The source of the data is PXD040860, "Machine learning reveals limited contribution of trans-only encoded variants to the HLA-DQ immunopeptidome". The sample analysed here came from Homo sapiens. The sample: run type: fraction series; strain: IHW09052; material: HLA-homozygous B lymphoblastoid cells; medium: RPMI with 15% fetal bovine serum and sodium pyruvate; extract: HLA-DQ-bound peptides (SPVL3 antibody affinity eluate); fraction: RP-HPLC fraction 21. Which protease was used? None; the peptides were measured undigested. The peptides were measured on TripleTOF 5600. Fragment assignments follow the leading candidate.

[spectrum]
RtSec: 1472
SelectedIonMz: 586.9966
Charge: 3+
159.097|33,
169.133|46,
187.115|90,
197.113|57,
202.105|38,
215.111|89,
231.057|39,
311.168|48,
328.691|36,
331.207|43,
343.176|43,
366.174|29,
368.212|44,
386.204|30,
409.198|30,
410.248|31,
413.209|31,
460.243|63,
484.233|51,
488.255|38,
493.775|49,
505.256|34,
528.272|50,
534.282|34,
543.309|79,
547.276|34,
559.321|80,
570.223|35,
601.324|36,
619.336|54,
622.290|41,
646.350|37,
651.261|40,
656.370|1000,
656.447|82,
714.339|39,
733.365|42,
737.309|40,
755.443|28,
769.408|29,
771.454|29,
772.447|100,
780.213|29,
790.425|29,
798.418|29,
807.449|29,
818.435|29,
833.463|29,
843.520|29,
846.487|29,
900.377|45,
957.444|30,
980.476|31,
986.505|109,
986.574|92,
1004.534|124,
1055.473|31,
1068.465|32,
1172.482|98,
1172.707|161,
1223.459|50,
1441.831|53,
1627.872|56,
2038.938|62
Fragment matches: y6++ = 328.69, y3-NH3 = 386.20, internal-PVGR = 410.25, y4 = 460.24, b4-H2O = 488.26, b10-H2O++ = 493.78, b11-H2O++ = 543.31, y5 = 559.32, b5-H2O = 601.32, b5 = 619.34, y6 = 656.37, y7 = 755.44, b8 = 846.49, b10 = 1004.53
Possible sequences:
  DVYKIGGIGTVPVGRVE [fairly high]
Monoisotopic mass: 1757.9676 Da | Mass error: +0.2 ppm | Matched intensity: 41% | Bonds covered: 6 of 16 | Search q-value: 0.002 | Precursor neutral mass: 1757.968 Da | Residues the ladder does not order: D1-I5, G6-I8, G9-T10, G14-E17